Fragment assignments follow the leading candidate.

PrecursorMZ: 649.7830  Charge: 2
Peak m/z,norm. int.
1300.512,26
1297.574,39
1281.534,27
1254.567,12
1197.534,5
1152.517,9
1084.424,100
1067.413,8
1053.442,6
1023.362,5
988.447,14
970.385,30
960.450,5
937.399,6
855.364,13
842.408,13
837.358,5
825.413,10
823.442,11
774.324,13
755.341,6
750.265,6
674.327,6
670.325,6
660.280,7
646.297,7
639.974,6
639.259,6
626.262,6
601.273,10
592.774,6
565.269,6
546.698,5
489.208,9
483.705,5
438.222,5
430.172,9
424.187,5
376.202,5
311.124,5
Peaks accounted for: 1084.42 [y8], 970.39 [y7], 988.45 [b8], 855.36 [y6], 1067.41 [y8-17], 837.36 [y6-18], 1197.53 [y9], 311.12 [y2], 960.45 [a8]
Top hit: TLNDMRQEYE (prob. 99%)
Modified residues: none | Calculated monoisotopic mass: 1297.5609 Da | Precursor error: -7.2 ppm | Intensity explained: 38% | Backbone bonds with an ion: 5 of 9 | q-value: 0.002 | Source protein: Keratin, type I cytoskeletal 9 (KRT9, P35527) | Organism: Homo sapiens | Observed mass: 1297.551 Da

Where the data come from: Protein cleavage by trypsin. Instrument for these spectra: timsTOF Pro.